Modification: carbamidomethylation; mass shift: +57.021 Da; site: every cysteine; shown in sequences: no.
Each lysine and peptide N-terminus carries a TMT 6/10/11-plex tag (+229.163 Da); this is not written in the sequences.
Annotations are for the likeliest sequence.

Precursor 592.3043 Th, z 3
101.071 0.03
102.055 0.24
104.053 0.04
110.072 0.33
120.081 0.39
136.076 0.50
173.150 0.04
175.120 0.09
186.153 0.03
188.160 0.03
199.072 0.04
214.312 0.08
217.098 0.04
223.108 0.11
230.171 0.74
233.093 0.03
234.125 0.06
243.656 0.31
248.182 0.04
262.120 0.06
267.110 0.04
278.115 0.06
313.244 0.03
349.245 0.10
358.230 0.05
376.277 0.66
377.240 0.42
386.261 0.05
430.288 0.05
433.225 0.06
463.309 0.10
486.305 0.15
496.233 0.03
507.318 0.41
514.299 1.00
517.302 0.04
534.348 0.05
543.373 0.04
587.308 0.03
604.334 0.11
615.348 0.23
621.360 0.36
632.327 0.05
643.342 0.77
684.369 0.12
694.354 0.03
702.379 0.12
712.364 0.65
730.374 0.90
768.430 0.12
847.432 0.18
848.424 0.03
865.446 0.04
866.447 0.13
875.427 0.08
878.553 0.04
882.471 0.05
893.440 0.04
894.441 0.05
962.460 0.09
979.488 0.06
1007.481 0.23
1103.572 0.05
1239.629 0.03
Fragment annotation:
ion	m/z
y1 +K	376.28
y2 +M	507.32
y3 +N	621.36
y4 +F	768.43
y5 +N	882.47
b1 +F	377.24
b2 +H	514.30
b3 +E	643.34
b4 +S	730.37
b5 +Y	893.44
b6 +N	1007.48
y3-NH3	604.33
y5-NH3	865.45
y5-NH3^2	433.23
b4-H2O	712.36
b5-H2O	875.43
a1	349.25
a2	486.31
a3	615.35
a4	702.38
a6	979.49
internal NF-CO	234.13
internal NF	262.12
internal HE	267.11
internal YN	278.12
immonium E	102.06
immonium M	104.05
immonium H	110.07
immonium F	120.08
immonium Y	136.08
tag ion	230.17
Candidate sequences:
#1 FHESYNFNMK - 99%
Mass error: -0.2 ppm; Intensity explained: 81%; Bond coverage: 9 of 9; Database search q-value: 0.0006; Protein: Histone acetyltransferase KAT7 (KAT7, O95251); Measured neutral mass: 1773.891 Da

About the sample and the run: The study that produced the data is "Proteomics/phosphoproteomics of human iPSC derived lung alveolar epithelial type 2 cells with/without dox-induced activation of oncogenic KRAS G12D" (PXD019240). The sample analysed here came from Homo sapiens. Sample details: strain: iPSC line with NKX2-1 GFP and SFTPC tdTomato reporters; material: iPSC-derived alveolar epithelial type 2 cells; genotype: doxycycline-inducible KRAS G12D in AAVS1; extract: whole proteome; tmt mix: doxycycline vs vehicle. The digest was prepared with trypsin. Instrument | Q Exactive HF-X. Peaks come from MaxQuant's processed lists, in which most multiply charged fragments are given as 1+.